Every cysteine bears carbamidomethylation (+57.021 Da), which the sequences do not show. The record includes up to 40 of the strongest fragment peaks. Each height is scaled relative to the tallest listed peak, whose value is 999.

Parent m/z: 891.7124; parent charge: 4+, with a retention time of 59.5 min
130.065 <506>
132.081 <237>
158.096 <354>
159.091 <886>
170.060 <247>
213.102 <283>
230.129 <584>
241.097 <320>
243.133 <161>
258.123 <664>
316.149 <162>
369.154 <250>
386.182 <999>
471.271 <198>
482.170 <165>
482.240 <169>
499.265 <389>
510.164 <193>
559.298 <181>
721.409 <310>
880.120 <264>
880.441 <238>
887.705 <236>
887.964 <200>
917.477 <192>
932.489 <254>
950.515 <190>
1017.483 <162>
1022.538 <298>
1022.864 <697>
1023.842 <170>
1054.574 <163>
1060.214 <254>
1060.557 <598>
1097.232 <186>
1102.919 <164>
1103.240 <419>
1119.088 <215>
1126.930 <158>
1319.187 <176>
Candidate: WAQLSEVLSWQFSSVTKRGLNVDQLNMLGEK (60%); anything else (40%)
Ions assigned: b3+ 386.182, immonium W 159.091, y27+++ 13C 1022.864, b2+ 258.123, y28+++ 13C 1060.557, a2+ 230.129, b4+ 499.265, y27+++ 1022.538, y8+ 932.489, y28+++ 1060.214, b3-NH3+ 369.154, a4+ 471.271, y24+++ 917.477, y25+++ 950.515, y5-H2O+ 559.298, y23++ 1319.187, b4-NH3+ 482.240, y29+++ 1102.919, y3-NH3+ 316.149

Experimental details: Species: Homo sapiens. Proteolytic enzyme: trypsin. The fragmentation method was HCD.